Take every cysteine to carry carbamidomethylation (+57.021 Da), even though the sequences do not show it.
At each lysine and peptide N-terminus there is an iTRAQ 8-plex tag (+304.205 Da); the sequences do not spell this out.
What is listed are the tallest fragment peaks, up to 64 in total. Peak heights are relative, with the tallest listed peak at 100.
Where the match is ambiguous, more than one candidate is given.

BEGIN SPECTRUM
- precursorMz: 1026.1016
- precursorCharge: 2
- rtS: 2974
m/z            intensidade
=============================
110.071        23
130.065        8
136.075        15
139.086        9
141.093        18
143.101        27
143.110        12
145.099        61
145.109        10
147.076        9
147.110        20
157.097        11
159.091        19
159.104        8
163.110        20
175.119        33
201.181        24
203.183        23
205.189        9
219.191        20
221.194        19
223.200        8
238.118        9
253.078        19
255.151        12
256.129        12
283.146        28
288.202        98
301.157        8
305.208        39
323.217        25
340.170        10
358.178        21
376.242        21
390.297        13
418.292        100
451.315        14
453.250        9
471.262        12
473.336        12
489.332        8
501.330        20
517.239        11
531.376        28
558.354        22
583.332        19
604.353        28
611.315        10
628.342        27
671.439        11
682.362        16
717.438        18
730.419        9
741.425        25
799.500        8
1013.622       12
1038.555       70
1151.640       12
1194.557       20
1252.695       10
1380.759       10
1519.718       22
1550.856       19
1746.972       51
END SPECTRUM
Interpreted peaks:
288.20	y2
1038.56	y9
1746.97	b14-NH3
175.12	y1
628.34	y5
741.43	y6
558.35	b3
501.33	b2
1550.86	y14
682.36	y12-NH3++
473.34	a2
1151.64	y10
1013.62	b7
471.26	y8++
671.44	b4
611.32	y5-NH3
1252.70	y11
1380.76	y12
799.50	b5
Suggested sequence: PVGIQTLPAELPQDLR
Chance of being right: 99%
Mods: only the fixed ones; Formula: C85[13C]7H155N24[15N]O27; Calculated monoisotopic mass: 2050.1729 Da; Explained intensity: 35%; From protein: Putative proline-rich extensin-like protein EPR1 (C7M84_020490, A0A3R7LX94); Location: 86-101; Precursor neutral mass: 2050.189 Da

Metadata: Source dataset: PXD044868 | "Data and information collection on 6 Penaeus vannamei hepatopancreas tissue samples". The sample was obtained from Penaeus vannamei. Protease: trypsin. The mass spectrometer used for acquisition was Q Exactive HF.